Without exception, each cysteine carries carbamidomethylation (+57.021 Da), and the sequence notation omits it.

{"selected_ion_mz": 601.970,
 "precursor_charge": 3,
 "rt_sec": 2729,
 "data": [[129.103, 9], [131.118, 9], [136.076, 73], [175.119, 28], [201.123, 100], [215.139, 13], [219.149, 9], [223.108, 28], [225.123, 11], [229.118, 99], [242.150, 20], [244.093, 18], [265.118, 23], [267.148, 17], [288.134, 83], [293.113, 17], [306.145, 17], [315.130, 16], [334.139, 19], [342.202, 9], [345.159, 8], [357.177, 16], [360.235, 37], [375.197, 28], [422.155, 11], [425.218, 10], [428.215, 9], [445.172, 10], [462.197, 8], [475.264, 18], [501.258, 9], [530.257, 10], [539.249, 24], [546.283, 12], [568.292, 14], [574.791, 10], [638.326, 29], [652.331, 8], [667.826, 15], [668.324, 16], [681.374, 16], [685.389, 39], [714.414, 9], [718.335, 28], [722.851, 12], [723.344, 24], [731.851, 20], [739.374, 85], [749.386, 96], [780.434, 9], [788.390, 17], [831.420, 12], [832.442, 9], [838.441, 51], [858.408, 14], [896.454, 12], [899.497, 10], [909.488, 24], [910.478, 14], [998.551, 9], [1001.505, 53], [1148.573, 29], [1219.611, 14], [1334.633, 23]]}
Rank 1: VEIQDAFYVTYDGKR
Estimated confidence: almost certain, 99%
Elemental formula: C82H122N20O26
Theoretical neutral mass: 1802.8839 Da
Intensity explained: 58%
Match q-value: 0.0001
Taxon: Psylliodes chrysocephalus
Measured neutral mass: 1802.888 Da
Peak annotations: {"175.12": "y1", "360.24": "y3", "475.26": "y4", "638.33": "y5", "739.37": "y6", "838.44": "y7", "1001.51": "y8", "501.26": "y8^2+", "1148.57": "y9", "574.79": "y9^2+", "1219.61": "y10", "1334.63": "y11", "667.83": "y11^2+", "731.85": "y12^2+", "788.39": "y13^2+", "229.12": "b2", "342.20": "b3", "722.85": "y12-18^2+", "723.34": "y12-17^2+", "201.12": "a2", "242.15": "IQ internal", "244.09": "QD internal", "265.12": "TY internal", "315.13": "QDA internal", "334.14": "DAF internal", "357.18": "IQD internal", "428.22": "IQDA internal", "462.20": "QDAF internal", "136.08": "imm(Y)", "668.32": "y11^2+ M+1"}
Probably co-isolated: GTFFPLTGM(ox)SK [z=2] - b3 306.15, y5 539.25, y6 652.33, y7 749.39, y8 896.45

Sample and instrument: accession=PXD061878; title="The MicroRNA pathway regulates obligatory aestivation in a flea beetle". Species sampled: Psylliodes chrysocephalus. Recorded for this sample: material: whole body, adult females (pool of 4). Protease: trypsin. Instrument: Q Exactive; fragmentation: HCD.